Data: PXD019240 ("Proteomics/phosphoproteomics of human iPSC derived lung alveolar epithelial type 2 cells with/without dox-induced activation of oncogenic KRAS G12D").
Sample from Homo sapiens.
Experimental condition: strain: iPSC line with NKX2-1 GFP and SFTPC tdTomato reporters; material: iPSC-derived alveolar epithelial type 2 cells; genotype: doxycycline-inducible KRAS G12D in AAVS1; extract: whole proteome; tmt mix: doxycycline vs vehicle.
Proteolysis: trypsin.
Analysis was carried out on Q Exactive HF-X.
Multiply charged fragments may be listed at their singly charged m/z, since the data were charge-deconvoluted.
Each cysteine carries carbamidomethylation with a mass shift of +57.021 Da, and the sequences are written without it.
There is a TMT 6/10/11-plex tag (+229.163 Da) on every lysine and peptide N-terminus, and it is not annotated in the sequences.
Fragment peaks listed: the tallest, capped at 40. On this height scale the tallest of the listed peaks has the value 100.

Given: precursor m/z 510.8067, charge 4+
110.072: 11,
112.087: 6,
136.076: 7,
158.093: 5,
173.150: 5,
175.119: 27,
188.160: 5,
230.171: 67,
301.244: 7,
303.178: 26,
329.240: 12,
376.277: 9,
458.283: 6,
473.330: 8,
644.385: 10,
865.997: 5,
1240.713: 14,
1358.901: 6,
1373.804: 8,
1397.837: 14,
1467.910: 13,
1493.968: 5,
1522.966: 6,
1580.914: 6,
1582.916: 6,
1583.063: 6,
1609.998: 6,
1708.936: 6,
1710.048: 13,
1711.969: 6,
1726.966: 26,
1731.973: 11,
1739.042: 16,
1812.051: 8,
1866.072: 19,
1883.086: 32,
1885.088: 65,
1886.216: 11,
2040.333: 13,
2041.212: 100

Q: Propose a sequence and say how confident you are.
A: {"VISDKKYSEQR": "secure"}

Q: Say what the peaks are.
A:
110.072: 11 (?),
112.087: 6 (immonium R-NH3),
136.076: 7 (immonium Y),
158.093: 5 (y(1)-NH3),
173.150: 5 (?),
175.119: 27 (y(1)),
188.160: 5 (?),
230.171: 67 (whole tag),
301.244: 7 (a(1)),
303.178: 26 (y(2)),
329.240: 12 (b(1)),
376.277: 9 (?),
458.283: 6 (?),
473.330: 8 (?),
644.385: 10 (b(4)),
865.997: 5 (?),
1240.713: 14 (?),
1358.901: 6 (b(6)),
1373.804: 8 (?),
1397.837: 14 (?),
1467.910: 13 (?),
1493.968: 5 (?),
1522.966: 6 (?),
1580.914: 6 (?),
1582.916: 6 (?),
1583.063: 6 (?),
1609.998: 6 (?),
1708.936: 6 (?),
1710.048: 13 (?),
1711.969: 6 (y(10)),
1726.966: 26 (?),
1731.973: 11 (?),
1739.042: 16 (?),
1812.051: 8 (?),
1866.072: 19 (?),
1883.086: 32 (?),
1885.088: 65 (?),
1886.216: 11 (?),
2040.333: 13 (?),
2041.212: 100 (?)

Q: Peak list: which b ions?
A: b1, b4 and b6.